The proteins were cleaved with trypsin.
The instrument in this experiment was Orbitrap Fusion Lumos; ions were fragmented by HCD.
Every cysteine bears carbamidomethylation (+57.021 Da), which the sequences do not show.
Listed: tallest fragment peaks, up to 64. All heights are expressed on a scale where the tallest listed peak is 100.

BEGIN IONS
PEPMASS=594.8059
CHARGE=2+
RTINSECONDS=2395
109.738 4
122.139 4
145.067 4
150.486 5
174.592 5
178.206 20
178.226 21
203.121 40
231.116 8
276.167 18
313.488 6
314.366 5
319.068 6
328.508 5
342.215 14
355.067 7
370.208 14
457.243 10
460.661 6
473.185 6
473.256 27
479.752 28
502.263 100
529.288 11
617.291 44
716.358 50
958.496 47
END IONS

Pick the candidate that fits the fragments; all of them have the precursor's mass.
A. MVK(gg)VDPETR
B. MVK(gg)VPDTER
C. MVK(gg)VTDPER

The answer is A, MVK(gg)VDPETR. Matched ions (b and y): 9 for A, 7 for B and 7 for C.

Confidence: 0.99
Assignments:
203.121: a2
231.116: b2
276.167: y2
342.215: internal VK(gg)
457.243: internal K(gg)VD
473.256: b3
479.752: y7++
502.263: y4
529.288: y8++
617.291: y5
716.358: y6
958.496: y7